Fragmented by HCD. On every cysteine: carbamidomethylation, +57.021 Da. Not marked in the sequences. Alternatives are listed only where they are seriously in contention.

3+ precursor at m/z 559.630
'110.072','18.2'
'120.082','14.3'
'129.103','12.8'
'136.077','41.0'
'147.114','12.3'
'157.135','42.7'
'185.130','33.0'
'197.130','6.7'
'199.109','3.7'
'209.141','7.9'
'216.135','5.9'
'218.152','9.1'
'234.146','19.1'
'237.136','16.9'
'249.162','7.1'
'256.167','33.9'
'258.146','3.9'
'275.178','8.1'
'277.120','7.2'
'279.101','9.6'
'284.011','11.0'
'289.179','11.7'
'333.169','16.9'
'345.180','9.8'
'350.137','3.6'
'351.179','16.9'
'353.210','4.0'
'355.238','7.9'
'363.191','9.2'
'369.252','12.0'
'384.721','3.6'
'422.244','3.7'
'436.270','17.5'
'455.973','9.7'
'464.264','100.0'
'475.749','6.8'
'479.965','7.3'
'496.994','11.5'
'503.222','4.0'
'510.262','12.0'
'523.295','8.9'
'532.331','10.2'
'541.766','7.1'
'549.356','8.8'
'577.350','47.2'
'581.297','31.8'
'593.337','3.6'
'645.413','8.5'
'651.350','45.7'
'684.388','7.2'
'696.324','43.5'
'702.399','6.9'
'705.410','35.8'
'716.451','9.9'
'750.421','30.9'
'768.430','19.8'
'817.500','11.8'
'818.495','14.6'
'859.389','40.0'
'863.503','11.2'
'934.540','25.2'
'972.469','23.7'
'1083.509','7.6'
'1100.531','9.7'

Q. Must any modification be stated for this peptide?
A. Nope.

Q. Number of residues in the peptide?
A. Number of residues: 14.

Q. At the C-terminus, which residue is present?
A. Lysine [K].

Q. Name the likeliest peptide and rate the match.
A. HVNLIQLYDAFESK (0.99)

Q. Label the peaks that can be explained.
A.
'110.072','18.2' H immonium
'120.082','14.3' F immonium
'129.103','12.8' y1-H2O
'136.077','41.0' Y immonium
'147.114','12.3' y1
'157.135','42.7' ?
'185.130','33.0' ?
'197.130','6.7' ?
'199.109','3.7' ?
'209.141','7.9' a2
'216.135','5.9' y2-H2O
'218.152','9.1' ?
'234.146','19.1' y2
'237.136','16.9' b2
'249.162','7.1' ?
'256.167','33.9' ?
'258.146','3.9' ?
'275.178','8.1' ?
'277.120','7.2' internal-FE
'279.101','9.6' internal-YD
'284.011','11.0' ?
'289.179','11.7' b5++
'333.169','16.9' b3-H2O
'345.180','9.8' y3-H2O
'350.137','3.6' internal-YDA
'351.179','16.9' b3
'353.210','4.0' b6++
'355.238','7.9' internal-LIQ
'363.191','9.2' y3
'369.252','12.0' ?
'384.721','3.6' ?
'422.244','3.7' ?
'436.270','17.5' a4
'455.973','9.7' ?
'464.264','100.0' b4
'475.749','6.8' ?
'479.965','7.3' ?
'496.994','11.5' ?
'503.222','4.0' ?
'510.262','12.0' y4
'523.295','8.9' ?
'532.331','10.2' ?
'541.766','7.1' y9-H2O++
'549.356','8.8' a5
'577.350','47.2' b5
'581.297','31.8' y5
'593.337','3.6' ?
'645.413','8.5' ?
'651.350','45.7' ?
'684.388','7.2' ?
'696.324','43.5' y6
'702.399','6.9' ?
'705.410','35.8' b6
'716.451','9.9' ?
'750.421','30.9' ?
'768.430','19.8' ?
'817.500','11.8' ?
'818.495','14.6' b7
'859.389','40.0' y7
'863.503','11.2' ?
'934.540','25.2' ?
'972.469','23.7' y8
'1083.509','7.6' y9-NH3
'1100.531','9.7' y9

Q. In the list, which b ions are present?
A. b2, b3, b4, b5, b6 and b7.

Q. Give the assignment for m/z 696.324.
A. m/z 696.324 represents y6, namely the last 6 residues (DAFESK), charge 1+.

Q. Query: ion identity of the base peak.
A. m/z 464.264 is identified as b4, representing the first 4 residues (HVNL), charge 1+.